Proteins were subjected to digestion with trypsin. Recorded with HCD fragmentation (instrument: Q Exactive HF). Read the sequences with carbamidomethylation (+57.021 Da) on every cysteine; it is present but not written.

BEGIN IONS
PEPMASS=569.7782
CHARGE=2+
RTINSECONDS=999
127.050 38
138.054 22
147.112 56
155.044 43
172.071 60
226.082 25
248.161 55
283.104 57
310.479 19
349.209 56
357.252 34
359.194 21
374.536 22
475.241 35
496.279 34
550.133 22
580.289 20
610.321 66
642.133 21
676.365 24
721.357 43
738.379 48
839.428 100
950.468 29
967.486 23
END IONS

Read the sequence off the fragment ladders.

The precursor is at m/z 569.7782, its charge is 2+, and its neutral mass is 1137.542 Da.

y series from the C-terminal end, starting value H2O + H+ (19.018):
y1 147.112: +128.094 = K
y2 248.161: +101.049 = T
y3 349.209: +101.048 = T
y4 496.279: +147.070 = F
y5 610.321: +114.042 = N
y6 738.379: +128.058 = Q
y7 839.428: +101.049 = T
y8 967.486: +128.058 = Q
Gap from the last y ion to MH+: 171.06 = a gap consistent with G + N

Reading, N- to C-terminus: [171.06 Da]QTQNFTTK (unresolved stretches are given as masses).

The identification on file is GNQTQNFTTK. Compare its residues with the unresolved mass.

171.06 = GN (calculated 171.064)
Peptide mass: 1137.541 Da (calculated).

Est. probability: 99%
Peak annotations:
147.112,y1+
155.044,b2-NH3+
172.071,b2+
248.161,y2+
283.104,b3-NH3+
349.209,y3+
475.241,y8-H2O++
496.279,y4+
610.321,y5+
721.357,y6-NH3+
738.379,y6+
839.428,y7+
950.468,y8-NH3+
967.486,y8+